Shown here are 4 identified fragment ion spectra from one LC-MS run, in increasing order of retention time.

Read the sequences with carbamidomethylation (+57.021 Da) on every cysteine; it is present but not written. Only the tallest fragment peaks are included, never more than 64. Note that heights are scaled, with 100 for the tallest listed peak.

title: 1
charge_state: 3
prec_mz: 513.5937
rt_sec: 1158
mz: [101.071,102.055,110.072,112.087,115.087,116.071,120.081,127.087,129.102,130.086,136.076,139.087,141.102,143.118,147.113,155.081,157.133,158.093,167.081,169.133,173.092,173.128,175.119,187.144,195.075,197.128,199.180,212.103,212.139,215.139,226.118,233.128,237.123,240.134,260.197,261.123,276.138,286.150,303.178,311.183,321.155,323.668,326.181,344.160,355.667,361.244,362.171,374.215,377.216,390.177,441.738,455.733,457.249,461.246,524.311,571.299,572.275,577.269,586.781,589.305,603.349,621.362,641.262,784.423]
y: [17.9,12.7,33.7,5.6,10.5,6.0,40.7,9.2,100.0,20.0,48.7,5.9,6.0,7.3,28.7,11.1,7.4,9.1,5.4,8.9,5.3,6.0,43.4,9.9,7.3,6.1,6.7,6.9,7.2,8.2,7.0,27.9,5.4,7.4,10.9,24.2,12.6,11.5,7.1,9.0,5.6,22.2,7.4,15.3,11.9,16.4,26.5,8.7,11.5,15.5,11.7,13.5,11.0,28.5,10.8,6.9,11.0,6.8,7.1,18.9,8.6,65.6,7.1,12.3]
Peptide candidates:
* M[Oxidation]KNPNGPYPYTLK 0.99
Annotated peaks:
- y1-H2O+, 129.10
- y1-NH3+, 130.09
- imm Y, 136.08
- y1+, 147.11
- b2-CH4SO+, 212.14
- y2+, 260.20
- b2+, 276.14
- y5++, 311.18
- b3-CH4SO+, 326.18
- int(PYT-H2O), 344.16
- y3+, 361.24
- int(PYT), 362.17
- b3+, 390.18
- y4+, 524.31
- y5-H2O+, 603.35
- y5+, 621.36
- b6-NH3+, 641.26
- y6+, 784.42

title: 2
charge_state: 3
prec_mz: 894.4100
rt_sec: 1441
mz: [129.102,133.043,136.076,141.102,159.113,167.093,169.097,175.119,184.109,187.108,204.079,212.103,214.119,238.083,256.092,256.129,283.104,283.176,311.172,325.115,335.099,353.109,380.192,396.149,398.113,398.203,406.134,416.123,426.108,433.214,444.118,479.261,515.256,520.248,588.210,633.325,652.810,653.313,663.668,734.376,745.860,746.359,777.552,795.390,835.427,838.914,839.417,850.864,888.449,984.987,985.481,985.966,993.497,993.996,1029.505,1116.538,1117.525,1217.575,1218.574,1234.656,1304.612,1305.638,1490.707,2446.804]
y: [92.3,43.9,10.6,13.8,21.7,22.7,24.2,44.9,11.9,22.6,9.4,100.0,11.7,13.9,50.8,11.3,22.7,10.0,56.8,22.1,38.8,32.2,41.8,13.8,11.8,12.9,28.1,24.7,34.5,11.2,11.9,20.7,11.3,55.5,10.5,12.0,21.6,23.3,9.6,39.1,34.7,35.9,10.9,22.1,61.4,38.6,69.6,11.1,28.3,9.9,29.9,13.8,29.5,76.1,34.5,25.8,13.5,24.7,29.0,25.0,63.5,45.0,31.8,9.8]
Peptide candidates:
* [Carbamyl]-M[Oxidation]SGECAPNVSVSVSTSHTTISGGGSRG 0.90
Annotated peaks:
- imm C(cam), 133.04
- int(PNV), 311.17
- b3+, 335.10
- int(PNVS), 398.20
- y5+, 433.21
- y11++, 515.26
- y14++, 652.81
- y14++ isotope, 653.31
- y16++, 745.86
- y16++ isotope, 746.36
- y17++, 795.39
- y18++, 838.91
- y18++ isotope, 839.42
- y19++, 888.45
- y21-H2O++, 984.99
- y21-NH3++, 985.48
- y21++, 994.00
- y11+, 1029.51
- y12+, 1116.54
- y13+, 1217.58
- y13+ isotope, 1218.57
- y14+, 1304.61
- y16+, 1490.71

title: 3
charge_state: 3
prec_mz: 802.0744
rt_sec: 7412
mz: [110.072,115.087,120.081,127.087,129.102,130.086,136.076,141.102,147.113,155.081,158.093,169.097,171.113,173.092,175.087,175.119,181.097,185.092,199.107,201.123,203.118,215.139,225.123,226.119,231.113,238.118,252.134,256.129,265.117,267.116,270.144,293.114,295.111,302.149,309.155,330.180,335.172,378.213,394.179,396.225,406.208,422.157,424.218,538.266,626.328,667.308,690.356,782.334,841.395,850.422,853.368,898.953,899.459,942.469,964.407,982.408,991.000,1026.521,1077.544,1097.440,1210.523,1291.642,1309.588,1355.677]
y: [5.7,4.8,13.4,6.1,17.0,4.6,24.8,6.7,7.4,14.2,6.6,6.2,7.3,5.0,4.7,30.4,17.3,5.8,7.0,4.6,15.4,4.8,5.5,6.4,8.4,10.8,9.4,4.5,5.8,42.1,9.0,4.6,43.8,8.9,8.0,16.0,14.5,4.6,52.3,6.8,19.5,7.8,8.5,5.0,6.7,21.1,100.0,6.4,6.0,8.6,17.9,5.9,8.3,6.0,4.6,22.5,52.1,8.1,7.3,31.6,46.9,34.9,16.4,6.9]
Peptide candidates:
* PGPTAPSPTSRPPWAVDPAFAER 0.90
Annotated peaks:
- imm F, 120.08
- a2+, 127.09
- b2+, 155.08
- y1-NH3+, 158.09
- y1+, 175.12
- int(GPT-H2O), 238.12
- b3+, 252.13
- int(GPT), 256.13
- int(PTA), 270.14
- b4-H2O+, 335.17
- a5+, 396.23
- b5-H2O+, 406.21
- b5+, 424.22
- int(PSPTSR), 626.33
- y6+, 690.36
- y15++, 850.42
- y16++, 898.95
- y16++ isotope, 899.46
- y17++, 942.47
- y18++, 991.00
- y19++, 1026.52
- y12+, 1355.68

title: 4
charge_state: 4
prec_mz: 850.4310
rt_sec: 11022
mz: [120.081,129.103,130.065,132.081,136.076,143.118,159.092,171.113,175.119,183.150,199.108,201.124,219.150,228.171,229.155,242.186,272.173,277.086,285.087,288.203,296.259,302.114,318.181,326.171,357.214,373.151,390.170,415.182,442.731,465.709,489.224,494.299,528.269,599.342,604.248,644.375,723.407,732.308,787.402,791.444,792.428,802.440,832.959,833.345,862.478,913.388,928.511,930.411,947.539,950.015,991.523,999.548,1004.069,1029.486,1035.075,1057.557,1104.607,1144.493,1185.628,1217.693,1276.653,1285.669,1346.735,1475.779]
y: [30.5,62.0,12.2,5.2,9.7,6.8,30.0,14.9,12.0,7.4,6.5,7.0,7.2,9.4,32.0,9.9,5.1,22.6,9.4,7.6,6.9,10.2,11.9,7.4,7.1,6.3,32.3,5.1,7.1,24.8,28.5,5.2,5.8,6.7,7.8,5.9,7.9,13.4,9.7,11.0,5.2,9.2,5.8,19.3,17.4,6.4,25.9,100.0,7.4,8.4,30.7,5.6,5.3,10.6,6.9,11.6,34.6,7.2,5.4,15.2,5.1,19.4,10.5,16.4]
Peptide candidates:
* M[Oxidation]ELKPTAPPIFTGRPFVVAWDVPTQDCGPR 0.99
Annotated peaks:
- imm F, 120.08
- int(VA-CO), 143.12
- imm W, 159.09
- int(VA), 171.11
- y1+, 175.12
- int(PT), 199.11
- int(LK), 242.19
- y2+, 272.17
- b2+, 277.09
- int(WD), 302.11
- b3-CH4SO+, 326.17
- int(AWD), 373.15
- b3+, 390.17
- b8++, 442.73
- y8++, 465.71
- y4+, 489.22
- y5+, 604.25
- b7-CH4SO+, 723.41
- y6+, 732.31
- b7+, 787.40
- y8-NH3+, 913.39
- y8+, 930.41
- b17++, 950.02
- b18++, 999.55
- y9+, 1029.49
- b19++, 1035.08
- b21++, 1185.63

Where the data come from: The sample under study is from Homo sapiens. Sample conditions: strain: primary human umbilical vein endothelial cells (HUVEC); material: cells; extract: nuclear protein fraction; treatment: untreated control; method: Q Exactive, data-dependent label-free. MS/MS fragmentation: HCD.